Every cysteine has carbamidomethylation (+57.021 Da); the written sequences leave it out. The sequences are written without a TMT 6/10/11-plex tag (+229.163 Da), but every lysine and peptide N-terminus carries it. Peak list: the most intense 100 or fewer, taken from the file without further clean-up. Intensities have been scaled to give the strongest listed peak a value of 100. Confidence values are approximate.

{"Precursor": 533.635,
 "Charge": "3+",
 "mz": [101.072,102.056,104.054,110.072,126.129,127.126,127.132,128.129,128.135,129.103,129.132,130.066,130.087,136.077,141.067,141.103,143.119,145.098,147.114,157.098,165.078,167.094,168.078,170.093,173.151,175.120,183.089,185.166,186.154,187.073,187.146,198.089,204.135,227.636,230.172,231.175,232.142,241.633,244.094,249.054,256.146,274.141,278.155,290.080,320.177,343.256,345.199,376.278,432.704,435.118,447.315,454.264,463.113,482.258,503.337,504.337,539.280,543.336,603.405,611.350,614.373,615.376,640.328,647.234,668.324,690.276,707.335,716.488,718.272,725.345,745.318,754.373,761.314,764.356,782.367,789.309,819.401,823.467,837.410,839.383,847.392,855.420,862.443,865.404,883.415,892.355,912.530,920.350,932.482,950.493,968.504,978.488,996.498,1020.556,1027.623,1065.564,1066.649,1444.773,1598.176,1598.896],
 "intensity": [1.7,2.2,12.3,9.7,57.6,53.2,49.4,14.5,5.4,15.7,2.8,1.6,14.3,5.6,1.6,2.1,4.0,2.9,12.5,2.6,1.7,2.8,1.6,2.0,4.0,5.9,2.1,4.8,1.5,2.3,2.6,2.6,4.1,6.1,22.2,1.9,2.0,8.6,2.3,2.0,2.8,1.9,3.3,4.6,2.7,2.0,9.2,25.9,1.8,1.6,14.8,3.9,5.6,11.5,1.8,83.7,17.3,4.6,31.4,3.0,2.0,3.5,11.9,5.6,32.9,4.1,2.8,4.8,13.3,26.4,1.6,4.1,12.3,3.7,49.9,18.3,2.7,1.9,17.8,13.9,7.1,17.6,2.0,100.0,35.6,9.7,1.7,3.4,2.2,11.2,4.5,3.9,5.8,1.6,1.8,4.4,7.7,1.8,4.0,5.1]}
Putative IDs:
  DHGEGGTLVGAK 99%
Modifications: only the fixed ones
Elemental formula: C63[13C]8H117N17[15N]2O22
Theoretical neutral mass: 1597.8830 Da
Intensity explained: 72%
Source protein: Orotate phosphoribosyltransferase (pyrE, Q0KF45)
Position in protein: 111-122
Taxon: Cupriavidus necator
Assigned peaks: b7-18 (865.404), y3 (504.337), reporter ion (126.129), reporter ion (127.126), b6 (782.367), reporter ion (127.132), b7 (883.415), b4 (668.324), y4 (603.405), b5 (725.345), y1 (376.278), cleaved tag (230.172), a7 (855.420), b3 (539.280), VG-28 internal (129.103), y2 (447.315), reporter ion (128.129), a4 (640.328), b2 (482.258), imm. H (110.072), b1 (345.199), b2^2 (241.633), b8 (996.498), reporter ion (128.135), prec (1598.896), y5 (716.488), a8 (968.504), a6 (754.373), a2 (454.264), b8-18 (978.488), b6-18 (764.356), reporter ion (129.132), b5-18 (707.335), VG internal (157.098), GEG internal (244.094), GE internal (187.073), imm. E (102.056), cleaved tag M+1 (231.175)

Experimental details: The analysed material came from Cupriavidus necator H16. Conditions of this sample: strain: H16; material: cells. The peptides result from digestion with trypsin. Instrument | Q Exactive. Note that fragments of known charge are reported as if singly charged.